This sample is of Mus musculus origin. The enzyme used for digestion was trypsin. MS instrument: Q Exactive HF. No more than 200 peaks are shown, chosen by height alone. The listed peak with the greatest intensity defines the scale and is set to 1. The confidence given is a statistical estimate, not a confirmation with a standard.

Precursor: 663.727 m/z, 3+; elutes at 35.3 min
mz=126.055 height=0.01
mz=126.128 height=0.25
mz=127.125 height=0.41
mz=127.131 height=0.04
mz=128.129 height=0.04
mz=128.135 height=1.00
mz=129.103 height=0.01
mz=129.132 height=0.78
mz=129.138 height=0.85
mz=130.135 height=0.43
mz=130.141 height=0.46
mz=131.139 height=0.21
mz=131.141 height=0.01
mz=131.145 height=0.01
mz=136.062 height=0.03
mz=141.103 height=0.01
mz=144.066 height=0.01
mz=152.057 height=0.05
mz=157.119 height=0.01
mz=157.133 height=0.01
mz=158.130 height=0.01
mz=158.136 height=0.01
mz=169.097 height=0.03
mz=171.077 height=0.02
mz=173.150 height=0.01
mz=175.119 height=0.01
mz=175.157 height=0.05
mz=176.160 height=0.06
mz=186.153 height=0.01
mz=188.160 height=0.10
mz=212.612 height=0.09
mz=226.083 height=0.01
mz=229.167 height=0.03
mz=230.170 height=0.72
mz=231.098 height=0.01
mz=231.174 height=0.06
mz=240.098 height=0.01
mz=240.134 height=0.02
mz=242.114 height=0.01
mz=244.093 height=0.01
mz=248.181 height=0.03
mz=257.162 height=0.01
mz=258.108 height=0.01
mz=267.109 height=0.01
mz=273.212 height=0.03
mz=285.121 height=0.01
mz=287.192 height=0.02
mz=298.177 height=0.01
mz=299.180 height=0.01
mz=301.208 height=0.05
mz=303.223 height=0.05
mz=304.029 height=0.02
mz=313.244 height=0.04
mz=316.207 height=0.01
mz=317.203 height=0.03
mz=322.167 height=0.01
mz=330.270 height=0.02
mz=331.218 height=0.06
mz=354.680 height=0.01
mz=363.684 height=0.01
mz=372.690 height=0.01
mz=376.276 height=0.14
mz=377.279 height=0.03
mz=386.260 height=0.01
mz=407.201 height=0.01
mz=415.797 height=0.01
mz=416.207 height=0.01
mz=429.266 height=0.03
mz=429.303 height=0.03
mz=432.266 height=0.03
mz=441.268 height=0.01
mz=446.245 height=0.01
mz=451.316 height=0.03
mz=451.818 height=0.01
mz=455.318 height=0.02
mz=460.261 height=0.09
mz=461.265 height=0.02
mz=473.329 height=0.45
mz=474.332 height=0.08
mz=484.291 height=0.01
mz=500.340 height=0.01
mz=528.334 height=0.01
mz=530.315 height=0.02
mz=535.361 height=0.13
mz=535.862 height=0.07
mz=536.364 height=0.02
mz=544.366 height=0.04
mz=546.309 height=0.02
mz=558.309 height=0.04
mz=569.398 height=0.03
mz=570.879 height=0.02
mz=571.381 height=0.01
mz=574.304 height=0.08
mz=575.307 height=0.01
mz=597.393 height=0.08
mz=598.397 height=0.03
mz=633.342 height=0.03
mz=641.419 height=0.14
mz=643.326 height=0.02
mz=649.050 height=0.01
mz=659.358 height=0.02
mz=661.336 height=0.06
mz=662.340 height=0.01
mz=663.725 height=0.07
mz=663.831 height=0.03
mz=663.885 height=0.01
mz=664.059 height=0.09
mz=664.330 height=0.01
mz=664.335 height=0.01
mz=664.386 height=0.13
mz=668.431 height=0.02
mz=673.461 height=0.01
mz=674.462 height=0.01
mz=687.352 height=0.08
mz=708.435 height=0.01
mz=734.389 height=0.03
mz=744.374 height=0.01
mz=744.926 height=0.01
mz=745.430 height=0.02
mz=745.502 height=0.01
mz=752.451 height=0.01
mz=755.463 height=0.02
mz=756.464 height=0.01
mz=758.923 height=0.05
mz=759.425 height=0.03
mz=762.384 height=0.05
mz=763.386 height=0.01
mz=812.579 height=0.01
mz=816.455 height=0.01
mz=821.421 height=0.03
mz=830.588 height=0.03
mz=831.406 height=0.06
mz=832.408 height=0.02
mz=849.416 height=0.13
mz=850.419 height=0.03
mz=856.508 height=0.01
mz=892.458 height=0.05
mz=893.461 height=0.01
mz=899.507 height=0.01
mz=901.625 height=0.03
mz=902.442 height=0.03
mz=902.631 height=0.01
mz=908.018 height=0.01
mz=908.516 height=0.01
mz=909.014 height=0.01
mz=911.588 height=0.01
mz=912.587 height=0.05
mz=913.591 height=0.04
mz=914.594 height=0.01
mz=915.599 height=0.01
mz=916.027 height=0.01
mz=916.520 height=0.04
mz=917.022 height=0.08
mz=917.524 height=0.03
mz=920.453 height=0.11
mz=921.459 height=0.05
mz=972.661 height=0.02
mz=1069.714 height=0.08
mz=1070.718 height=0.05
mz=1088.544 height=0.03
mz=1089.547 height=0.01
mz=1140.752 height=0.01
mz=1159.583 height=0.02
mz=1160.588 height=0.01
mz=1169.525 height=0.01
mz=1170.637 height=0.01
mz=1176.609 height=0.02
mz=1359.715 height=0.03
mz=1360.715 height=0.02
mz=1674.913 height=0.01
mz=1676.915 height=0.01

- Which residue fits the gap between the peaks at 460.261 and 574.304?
  Spacing 114.043 -> asparagine (N), residue mass 114.043.

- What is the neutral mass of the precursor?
  The neutral mass is 1988.159 Da, from (m/z − 1.00728) × 3.

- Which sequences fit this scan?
  [TMT6plex]-TENSTSAPAAK[TMT6plex]PK[TMT6plex]
Assignment confidence: 0.99

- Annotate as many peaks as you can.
  * 376.276 = y1 +K[TMT6plex]
* 473.329 = y2 +P
* 830.588 = y3 +K[TMT6plex]
* 415.797 = y3 2+
* 901.625 = y4 +A
* 451.316 = y4 2+
* 972.661 = y5 +A
* 1069.714 = y6 +P
* 535.361 = y6 2+
* 1140.752 = y7 +A
* 570.879 = y7 2+
* 708.435 = y10 2+ +STS
* 331.218 = b1 +[TMT6plex]-T
* 460.261 = b2 +E
* 574.304 = b3 +N
* 661.336 = b4 +S
* 762.384 = b5 +T
* 849.416 = b6 +S
* 920.453 = b7 +A
* 1088.544 = b9 +PA
* 1159.583 = b10 +A
* 758.923 = b11 2+ +K[TMT6plex]
* 455.318 = y2-H2O
* 812.579 = y3-H2O
* 643.326 = b4-H2O
* 744.374 = b5-H2O
* 831.406 = b6-H2O
* 902.442 = b7-H2O
* 303.223 = a1
* 432.266 = a2
* 546.309 = a3
* 633.342 = a4
* 734.389 = a5
* 821.421 = a6
* 892.458 = a7
* 663.725 = prec 3+
* 141.103 = internal AP-CO
* 169.097 = internal AP
* 226.083 = internal EN-H2O
* 240.134 = internal APA
* 244.093 = internal EN
* 429.303 = internal AK[TMT6plex]
* 500.340 = internal AAK[TMT6plex]
* 597.393 = internal PAAK[TMT6plex]
* 230.170 = tag ion
* 126.128 = reporter ion
* 127.125 = reporter ion
* 127.131 = reporter ion
* 128.129 = reporter ion
* 128.135 = reporter ion
* 129.132 = reporter ion
* 129.138 = reporter ion
* 130.135 = reporter ion
* 130.141 = reporter ion
* 131.139 = reporter ion
* 131.141 = reporter ion
* 131.145 = reporter ion
* 231.174 = tag ion isotope
* 377.279 = y1 isotope
* 451.818 = y4 2+ isotope
* 461.265 = b2 isotope
* 474.332 = y2 isotope
* 535.862 = y6 2+ isotope
* 536.364 = y6 2+ 2nd isotope
* 571.381 = y7 2+ isotope
* 575.307 = b3 isotope
* 598.397 = internal PAAK[TMT6plex] isotope
* 662.340 = b4 isotope
* 664.059 = prec 3+ isotope
* 759.425 = b11 2+ isotope
* 763.386 = b5 isotope
* 832.408 = b6-H2O isotope
* 850.419 = b6 isotope
* 893.461 = a7 isotope
* 902.631 = y4 isotope
* 921.459 = b7 isotope
* 1070.718 = y6 isotope
* 1089.547 = b9 isotope
* 1160.588 = b10 isotope

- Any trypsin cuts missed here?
  No.

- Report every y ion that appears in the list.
  y1, y2, y3, y4, y5, y6, y7 and y10.

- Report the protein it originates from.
  Histone H1.0 (H1-0, P10922), residues 2 to 14; it is shared, with other genes numbering 1.